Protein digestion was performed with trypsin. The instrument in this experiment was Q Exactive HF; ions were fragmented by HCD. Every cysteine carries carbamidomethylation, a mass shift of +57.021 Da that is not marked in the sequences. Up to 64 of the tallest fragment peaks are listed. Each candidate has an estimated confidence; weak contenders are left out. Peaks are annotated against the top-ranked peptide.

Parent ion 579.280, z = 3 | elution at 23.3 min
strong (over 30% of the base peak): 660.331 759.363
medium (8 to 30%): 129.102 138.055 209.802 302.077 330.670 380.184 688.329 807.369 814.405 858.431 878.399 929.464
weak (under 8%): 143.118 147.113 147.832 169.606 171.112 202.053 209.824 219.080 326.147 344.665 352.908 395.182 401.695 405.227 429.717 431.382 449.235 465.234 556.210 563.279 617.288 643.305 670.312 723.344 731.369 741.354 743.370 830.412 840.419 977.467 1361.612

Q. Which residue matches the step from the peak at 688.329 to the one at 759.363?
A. The distance between the peaks is 71.034, which fits the residue mass of alanine (A), 71.037.

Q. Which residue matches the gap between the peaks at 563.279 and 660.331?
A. Measured gap 97.052 versus residue mass 97.053: a match to proline (P).

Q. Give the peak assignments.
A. 129.102 y1-H2O, 143.118 int AV-CO, 147.113 y1, 171.112 int AV, 219.080 int AM[Oxidation], 326.147 int PNN, 330.670 y6²⁺, 344.665 b8²⁺, 380.184 b9²⁺, 395.182 y7-H2O²⁺, 429.717 b10²⁺, 449.235 y4, 465.234 b11²⁺, 563.279 y5, 617.288 b7, 643.305 y6-NH3, 660.331 y6, 670.312 b8-H2O, 688.329 b8, 731.369 a9, 741.354 b9-H2O, 743.370 y7-CH4SO, 759.363 b9, 807.369 y7, 814.405 y8-CH4SO, 840.419 b10-H2O, 858.431 b10, 878.399 y8, 929.464 b11, 977.467 y9

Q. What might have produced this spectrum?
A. KSDGTAGAAVAM[Oxidation]PNNSTK (prob. 99%)

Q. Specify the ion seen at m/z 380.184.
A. m/z 380.184 is b9²⁺: the first 9 residues (KSDGTAGAA), charge 2+.

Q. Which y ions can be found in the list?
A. y1, y4, y5, y6, y7, y8 and y9.

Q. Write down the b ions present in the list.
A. b7, b8, b9, b10 and b11.

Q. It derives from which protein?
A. Amino acid ABC transporter substrate-binding protein (BSQ50_11600, A0A3Q8CHY2, Liquorilactobacillus nagelii), residues 223 to 240.